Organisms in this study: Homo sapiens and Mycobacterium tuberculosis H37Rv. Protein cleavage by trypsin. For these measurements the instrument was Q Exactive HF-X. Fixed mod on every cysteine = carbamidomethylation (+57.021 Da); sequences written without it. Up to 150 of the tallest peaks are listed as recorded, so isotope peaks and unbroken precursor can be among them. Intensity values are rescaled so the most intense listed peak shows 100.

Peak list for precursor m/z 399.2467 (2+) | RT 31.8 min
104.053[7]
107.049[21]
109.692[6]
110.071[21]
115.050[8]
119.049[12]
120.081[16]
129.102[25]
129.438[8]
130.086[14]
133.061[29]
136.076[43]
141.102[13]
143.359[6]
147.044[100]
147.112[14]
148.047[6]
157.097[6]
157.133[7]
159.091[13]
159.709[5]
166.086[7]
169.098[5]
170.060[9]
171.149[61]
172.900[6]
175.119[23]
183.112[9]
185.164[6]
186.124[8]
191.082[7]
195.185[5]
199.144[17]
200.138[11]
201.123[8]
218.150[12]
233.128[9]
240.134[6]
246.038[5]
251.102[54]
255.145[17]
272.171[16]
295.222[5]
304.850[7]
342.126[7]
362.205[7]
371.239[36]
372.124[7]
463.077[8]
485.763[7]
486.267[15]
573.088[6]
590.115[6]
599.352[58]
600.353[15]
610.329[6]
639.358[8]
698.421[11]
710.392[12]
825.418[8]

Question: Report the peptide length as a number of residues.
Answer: Its length is 7 residues.

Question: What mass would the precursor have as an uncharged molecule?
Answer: M = (m/z − 1.00728) × 2 = 796.479 Da.

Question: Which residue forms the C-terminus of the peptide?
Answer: R = arginine.

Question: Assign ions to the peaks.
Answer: y1 (175.119), y2 (272.171), y3 (371.239), y4 (486.267), y5 (599.352), y6 (698.421), b2 (199.144), y2-NH3 (255.145), a2 (171.149), y5 isotope (600.353)

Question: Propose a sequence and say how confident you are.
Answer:
#1 VVLDVPR (confidence 99%)

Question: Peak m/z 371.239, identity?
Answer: The peak at m/z 371.239 is y3: the last 3 residues (VPR), charge 1+.

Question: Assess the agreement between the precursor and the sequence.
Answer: Calculated m/z: 399.2476; error: -2.3 ppm.